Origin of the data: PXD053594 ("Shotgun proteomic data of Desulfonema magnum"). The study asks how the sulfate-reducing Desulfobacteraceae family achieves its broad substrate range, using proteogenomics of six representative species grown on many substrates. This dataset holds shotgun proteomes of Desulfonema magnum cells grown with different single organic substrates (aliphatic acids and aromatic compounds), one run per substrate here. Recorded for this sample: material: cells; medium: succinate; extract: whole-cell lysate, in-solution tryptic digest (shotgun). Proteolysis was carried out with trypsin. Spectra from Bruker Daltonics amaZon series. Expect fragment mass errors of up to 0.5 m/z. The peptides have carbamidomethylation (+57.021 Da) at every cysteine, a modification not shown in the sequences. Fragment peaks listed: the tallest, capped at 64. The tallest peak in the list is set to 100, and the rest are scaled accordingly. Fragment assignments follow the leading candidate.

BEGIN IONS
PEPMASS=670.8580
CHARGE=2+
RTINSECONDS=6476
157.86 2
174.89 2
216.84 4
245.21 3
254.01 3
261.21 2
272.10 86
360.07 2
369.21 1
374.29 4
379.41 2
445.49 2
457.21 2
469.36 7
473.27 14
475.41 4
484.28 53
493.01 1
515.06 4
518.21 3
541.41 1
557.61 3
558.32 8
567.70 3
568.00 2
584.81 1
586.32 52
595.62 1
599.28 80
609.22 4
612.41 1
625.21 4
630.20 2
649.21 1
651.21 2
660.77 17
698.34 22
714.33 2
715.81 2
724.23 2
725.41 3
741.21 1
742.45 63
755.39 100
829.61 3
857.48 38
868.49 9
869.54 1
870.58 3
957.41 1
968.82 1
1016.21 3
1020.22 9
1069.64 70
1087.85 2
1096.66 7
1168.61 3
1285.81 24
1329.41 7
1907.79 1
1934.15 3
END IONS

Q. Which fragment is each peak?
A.
m/z 272.10: y2 +PR
m/z 484.28: y4 +PD
m/z 599.28: y5 +D
m/z 698.34: y6 +V
m/z 755.39: y7 +G
m/z 868.49: y8 +L
m/z 1096.66: y10 +EV
m/z 245.21: b2 +MI
m/z 374.29: b3 +E
m/z 473.27: b4 +V
m/z 586.32: b5 +L
m/z 742.45: b7 +GV
m/z 857.48: b8 +D
m/z 1069.64: b10 +PD
m/z 369.21: y3-H2O
m/z 475.41: y9-H2O 2+
m/z 725.41: b7-NH3
m/z 558.32: a5
m/z 829.61: a8
m/z 869.54: y8 M+1

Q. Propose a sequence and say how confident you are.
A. MIEVLGVDPDPR [high, 99%]